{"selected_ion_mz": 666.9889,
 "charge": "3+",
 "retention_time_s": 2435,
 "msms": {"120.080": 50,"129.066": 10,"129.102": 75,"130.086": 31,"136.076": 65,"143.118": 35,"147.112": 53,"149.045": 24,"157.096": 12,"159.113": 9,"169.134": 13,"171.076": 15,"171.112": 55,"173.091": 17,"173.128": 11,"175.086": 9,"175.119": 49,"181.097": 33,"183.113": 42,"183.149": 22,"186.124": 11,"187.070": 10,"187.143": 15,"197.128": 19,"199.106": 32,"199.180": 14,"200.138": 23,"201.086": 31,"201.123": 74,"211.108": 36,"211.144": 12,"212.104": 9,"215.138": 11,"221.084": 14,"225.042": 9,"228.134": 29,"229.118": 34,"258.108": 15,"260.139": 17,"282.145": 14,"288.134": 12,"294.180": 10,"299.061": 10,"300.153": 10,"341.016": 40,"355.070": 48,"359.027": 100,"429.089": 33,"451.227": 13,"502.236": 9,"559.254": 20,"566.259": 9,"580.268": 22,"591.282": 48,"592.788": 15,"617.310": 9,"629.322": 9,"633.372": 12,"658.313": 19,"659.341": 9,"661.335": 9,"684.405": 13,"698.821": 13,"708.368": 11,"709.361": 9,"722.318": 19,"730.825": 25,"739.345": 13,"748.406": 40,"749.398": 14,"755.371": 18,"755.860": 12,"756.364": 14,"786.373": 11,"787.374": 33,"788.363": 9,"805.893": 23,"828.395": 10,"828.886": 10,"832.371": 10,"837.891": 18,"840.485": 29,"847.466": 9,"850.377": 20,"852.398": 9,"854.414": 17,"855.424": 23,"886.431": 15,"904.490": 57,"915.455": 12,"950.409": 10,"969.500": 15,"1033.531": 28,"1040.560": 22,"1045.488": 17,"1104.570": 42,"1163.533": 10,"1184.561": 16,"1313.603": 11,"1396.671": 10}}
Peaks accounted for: 175.119 = y1 +R; 451.227 = y3 +FE; 580.268 = y4 +E; 708.368 = y5 +K; 855.424 = y6 +F; 1184.561 = y9 +SQN; 592.788 = y9^2; 1313.603 = y10 +E; 730.825 = y11^2 +M(ox); 787.374 = y12^2 +L; 837.891 = y13^2 +T; 886.431 = y14^2 +P; 591.282 = y14^3; 228.134 = b2 +LN; 698.821 = y11-CH4SO^2; 722.318 = y11-NH3^2; 755.371 = y12-CH4SO^2; 805.893 = y13-CH4SO^2; 828.886 = y13-H2O^2; 854.414 = y14-CH4SO^2; 211.108 = b2-NH3; 200.138 = a2; 120.080 = immonium F
Possible sequences:
  LNPTLM(ox)ESQNFKEFER: secure, 99%
Modifications: oxidation on M6
Formula: C87H135N23O29S
Calculated monoisotopic mass: 1997.9517 Da
Precursor error: -3.4 ppm
Precursor neutral mass: 1997.945 Da
Order not fixed by the main ion series: L1-N2, S8-N10, F14-E15
Probable co-eluting peptide: EVAEGVDLM(ox)VVR (2+), giving 229.118 = b2; 300.153 = b3; 633.372 = y5; 847.466 = y7; 904.490 = y8; 1033.531 = y9; 1104.570 = y10

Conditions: Source organism: Arabidopsis thaliana. Enzyme used for proteolysis: trypsin. MS2 spectra: HCD, acquired on Orbitrap Exploris 480.